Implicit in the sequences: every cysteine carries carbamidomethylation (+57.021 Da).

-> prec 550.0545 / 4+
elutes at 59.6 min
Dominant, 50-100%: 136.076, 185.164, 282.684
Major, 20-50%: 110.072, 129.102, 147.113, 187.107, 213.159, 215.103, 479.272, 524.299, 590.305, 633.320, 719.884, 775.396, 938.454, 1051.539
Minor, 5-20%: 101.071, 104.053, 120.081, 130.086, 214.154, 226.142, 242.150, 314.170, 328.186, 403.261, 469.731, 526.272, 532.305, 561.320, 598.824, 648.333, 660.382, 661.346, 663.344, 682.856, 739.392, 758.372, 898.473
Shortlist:
1. HKNVIQLVDVLYNEEKQK, probability 99%
Elemental formula: C98H161N27O30
Precursor error: -0.6 ppm
Measured neutral mass: 2196.189 Da
Order not shown by the fragments: H1-V4, I5-Q6, K16-Q17
Assignments: [(147.113, "y1"), (403.261, "y3"), (532.305, "y4"), (661.346, "y5"), (775.396, "y6"), (938.454, "y7"), (469.731, "y7++"), (1051.539, "y8"), (526.272, "y8++"), (633.320, "y10++"), (682.856, "y11++"), (739.392, "y12++"), (479.272, "b4"), (524.299, "b9++"), (129.102, "y1-H2O"), (130.086, "y1-NH3"), (758.372, "y6-NH3"), (185.164, "internal VI-CO"), (187.107, "internal VD-CO"), (213.159, "internal VI"), (214.154, "internal IQ-CO"), (215.103, "internal VD"), (242.150, "internal IQ"), (314.170, "internal VDV"), (328.186, "internal LVD"), (101.071, "Q immonium"), (110.072, "H immonium"), (136.076, "Y immonium")]

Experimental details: organism=Homo sapiens. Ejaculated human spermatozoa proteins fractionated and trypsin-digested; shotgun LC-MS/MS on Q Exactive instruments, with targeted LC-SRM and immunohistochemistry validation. The sample: material: ejaculated spermatozoa. Protease: trypsin. Acquired with HCD fragmentation.